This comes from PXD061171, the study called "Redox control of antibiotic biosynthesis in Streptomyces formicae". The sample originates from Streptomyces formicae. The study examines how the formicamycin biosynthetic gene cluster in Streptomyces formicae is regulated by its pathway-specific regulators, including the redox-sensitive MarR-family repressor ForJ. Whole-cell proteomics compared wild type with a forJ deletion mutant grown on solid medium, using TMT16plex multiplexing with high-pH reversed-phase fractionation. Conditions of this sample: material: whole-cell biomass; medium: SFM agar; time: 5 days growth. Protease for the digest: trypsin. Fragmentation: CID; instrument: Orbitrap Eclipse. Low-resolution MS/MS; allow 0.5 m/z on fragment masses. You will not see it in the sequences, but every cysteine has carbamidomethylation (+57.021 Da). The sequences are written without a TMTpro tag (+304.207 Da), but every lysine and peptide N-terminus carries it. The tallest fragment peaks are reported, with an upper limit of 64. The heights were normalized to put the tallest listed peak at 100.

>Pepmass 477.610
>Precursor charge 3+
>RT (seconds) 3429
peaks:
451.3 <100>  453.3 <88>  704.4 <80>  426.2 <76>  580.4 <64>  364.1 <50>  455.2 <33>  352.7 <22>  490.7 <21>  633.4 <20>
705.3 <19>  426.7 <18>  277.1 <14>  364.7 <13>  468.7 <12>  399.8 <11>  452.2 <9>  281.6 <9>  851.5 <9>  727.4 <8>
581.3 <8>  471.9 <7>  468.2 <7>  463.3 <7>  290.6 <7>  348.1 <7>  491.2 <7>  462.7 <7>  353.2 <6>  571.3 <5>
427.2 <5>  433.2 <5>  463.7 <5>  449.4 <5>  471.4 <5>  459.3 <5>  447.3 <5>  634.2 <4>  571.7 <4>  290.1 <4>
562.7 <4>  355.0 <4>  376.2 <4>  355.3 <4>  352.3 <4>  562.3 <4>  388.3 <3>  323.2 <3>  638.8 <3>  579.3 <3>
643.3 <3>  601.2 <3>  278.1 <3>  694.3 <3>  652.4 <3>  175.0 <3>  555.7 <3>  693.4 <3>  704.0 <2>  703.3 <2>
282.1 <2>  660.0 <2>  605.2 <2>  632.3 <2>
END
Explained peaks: 352.7 [b5++]; 364.1 [y3++]; 399.8 [y4++]; 426.2 [b6++]; 451.3 [y1+]; 452.2 [y1+ M+1]; 580.4 [y2+]; 581.3 [y2+ M+1]; 633.4 [b4+]; 704.4 [b5+]; 705.3 [b5+ M+1]; 727.4 [y3+]; 851.5 [b6+]
Sequences that fit:
* EAGAAFEK | 99%
Modifications: only the fixed ones; Chemical formula: C52[13C]14H105N11[15N]4O19; Measured neutral mass: 1429.808 Da; Order not shown by the fragments: E1-A4